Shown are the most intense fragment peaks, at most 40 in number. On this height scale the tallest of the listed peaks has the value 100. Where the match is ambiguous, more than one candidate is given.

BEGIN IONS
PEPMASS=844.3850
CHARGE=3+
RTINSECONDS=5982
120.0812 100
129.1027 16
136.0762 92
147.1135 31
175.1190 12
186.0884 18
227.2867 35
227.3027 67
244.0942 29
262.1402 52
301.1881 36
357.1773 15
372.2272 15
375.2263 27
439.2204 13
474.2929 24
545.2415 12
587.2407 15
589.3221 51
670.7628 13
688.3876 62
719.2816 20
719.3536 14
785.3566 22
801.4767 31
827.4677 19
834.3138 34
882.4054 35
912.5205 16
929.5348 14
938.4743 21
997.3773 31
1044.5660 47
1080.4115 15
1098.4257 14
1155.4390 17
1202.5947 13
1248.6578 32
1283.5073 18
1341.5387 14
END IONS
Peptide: YTDMHADYTGQGFDQLVDVIDK
Probability correct: 0.99
Alternative assignments: -
PTMs: none
Elemental formula: C111H163N27O39S
Monoisotopic mass: 2530.1322 Da
Precursor mass error: +0.4 ppm
Bonds covered: 16 of 21
Labelled peaks: 120.0812 -> immonium F, 129.1027 -> y1-H2O, 136.0762 -> immonium Y, 147.1135 -> y1, 186.0884 -> internal GQ, 244.0942 -> internal DQ, 262.1402 -> y2, 357.1773 -> internal DQL, 375.2263 -> y3, 474.2929 -> y4, 589.3221 -> y5, 670.7628 -> b12++, 688.3876 -> y6, 719.2816 -> b6, 801.4767 -> y7, 834.3138 -> b7, 929.5348 -> y8, 997.3773 -> b8, 1044.5660 -> y9, 1080.4115 -> b9-H2O, 1098.4257 -> b9, 1155.4390 -> b10, 1248.6578 -> y11, 1283.5073 -> b11

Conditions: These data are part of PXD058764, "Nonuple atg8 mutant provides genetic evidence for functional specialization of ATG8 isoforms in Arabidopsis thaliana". Organism: Arabidopsis thaliana. Seedlings in ½ MS or nitrogen-free ½ MS overnight, 50 µM biotin 1 h; streptavidin pull-down, on-bead trypsin digestion; nanoLC C18 120 min gradient, Orbitrap Exploris 480 DDA with FAIMS (CV −45/−60/−75 V). The sample: strain: Col-0; material: seedlings, 7-day-old; extract: streptavidin pull-down of biotinylated proteins, on-bead trypsin digest. The digesting enzyme was trypsin. Instrument used: Orbitrap Exploris 480. Fragmentation used: HCD.